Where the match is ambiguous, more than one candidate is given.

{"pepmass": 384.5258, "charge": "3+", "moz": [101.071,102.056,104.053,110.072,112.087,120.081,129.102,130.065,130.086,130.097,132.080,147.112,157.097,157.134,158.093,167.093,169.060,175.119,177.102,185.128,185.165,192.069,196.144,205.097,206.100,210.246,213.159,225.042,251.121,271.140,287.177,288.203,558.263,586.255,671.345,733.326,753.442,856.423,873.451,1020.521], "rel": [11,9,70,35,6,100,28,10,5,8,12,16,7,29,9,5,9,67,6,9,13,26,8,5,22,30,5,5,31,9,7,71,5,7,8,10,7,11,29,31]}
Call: MFGQDREIR
Est. probability: 99%
Chemical formula: C48H78N16O15S
Calculated mass: 1150.5553 Da
Precursor mass error: +0.2 ppm
Intensity explained: 59%
Protein: Phenylalanine--tRNA ligase alpha subunit (pheS, P17921)
Position in protein: 238-246
Neutral mass: 1150.556 Da
Fragment ions: 101.07 is imm(Q), 102.06 is imm(E), 104.05 is imm(M), 112.09 is imm(R-NH3), 120.08 is imm(F), 158.09 is y1-NH3, 175.12 is y1, 177.10 is internal FG-CO, 205.10 is internal FG, 251.12 is a2, 287.18 is y4++, 288.20 is y2, 671.35 is y5-NH3, 856.42 is y7-NH3, 873.45 is y7, 1020.52 is y8

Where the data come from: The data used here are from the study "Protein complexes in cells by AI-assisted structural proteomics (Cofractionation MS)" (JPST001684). Species sampled: Bacillus subtilis subsp. subtilis str. 168. Sample details: strain: 168. The peptides come from proteins digested with trypsin. Instrument for these spectra: Q Exactive.